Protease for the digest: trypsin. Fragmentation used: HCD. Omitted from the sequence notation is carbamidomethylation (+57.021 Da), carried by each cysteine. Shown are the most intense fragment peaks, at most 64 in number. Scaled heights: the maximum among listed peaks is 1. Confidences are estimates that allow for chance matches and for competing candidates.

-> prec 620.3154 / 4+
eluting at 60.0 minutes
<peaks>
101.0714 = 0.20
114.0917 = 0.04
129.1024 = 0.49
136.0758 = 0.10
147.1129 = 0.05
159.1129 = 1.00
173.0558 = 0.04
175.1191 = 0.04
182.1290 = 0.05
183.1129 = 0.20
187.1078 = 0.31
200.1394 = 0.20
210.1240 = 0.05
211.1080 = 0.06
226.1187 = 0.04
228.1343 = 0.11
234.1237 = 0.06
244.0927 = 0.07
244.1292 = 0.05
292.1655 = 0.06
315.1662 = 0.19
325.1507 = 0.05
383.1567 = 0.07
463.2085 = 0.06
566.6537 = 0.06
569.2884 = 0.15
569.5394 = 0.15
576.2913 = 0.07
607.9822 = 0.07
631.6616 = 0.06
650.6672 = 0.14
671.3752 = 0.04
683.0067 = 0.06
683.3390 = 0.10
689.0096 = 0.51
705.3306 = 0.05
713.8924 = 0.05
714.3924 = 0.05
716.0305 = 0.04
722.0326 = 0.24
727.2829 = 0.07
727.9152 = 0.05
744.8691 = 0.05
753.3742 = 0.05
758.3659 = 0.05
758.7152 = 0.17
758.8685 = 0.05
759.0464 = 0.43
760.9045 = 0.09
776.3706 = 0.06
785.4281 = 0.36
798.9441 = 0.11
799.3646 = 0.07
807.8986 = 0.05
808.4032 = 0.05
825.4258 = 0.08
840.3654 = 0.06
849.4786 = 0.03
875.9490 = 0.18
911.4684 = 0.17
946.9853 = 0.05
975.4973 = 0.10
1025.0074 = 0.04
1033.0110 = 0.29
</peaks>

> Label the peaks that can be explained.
{"immonium Q": 101.0714, "immonium Y": 136.0758, "a2": 159.1129, "N(deam)G internal": 173.0558, "y1": 175.1191, "b2": 187.1078, "VQ-28 internal": 200.1394, "AAT-18 internal": 226.1187, "VQ internal": 228.1343, "N(deam)GA internal": 244.0927, "AAT internal": 244.1292, "b3": 315.1662, "y3": 463.2085, "y4": 576.2913, "y15^3+": 607.9822, "y16^3+": 631.6616, "y17^3+": 650.6672, "y18^3+": 689.0096, "y5": 705.3306, "y19^3+": 722.0326, "y6-18": 758.3659, "y12^2+": 760.9045, "y6": 776.3706, "y13^2+": 825.4258, "y14^2+": 875.9490, "y15^2+": 911.4684, "y16^2+": 946.9853, "y17^2+": 975.4973, "y18^2+": 1033.0110}

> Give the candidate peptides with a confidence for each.
SVQVN(deam)GAATELRKPSYAEICQR 99%

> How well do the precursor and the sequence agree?
Theoretical m/z = 620.3156, thus error = -0.3 ppm.

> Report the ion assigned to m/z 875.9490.
That peak, m/z 875.9490, is y14^2+: the last 14 residues (TELRKPSYAEICQR), charge 2+.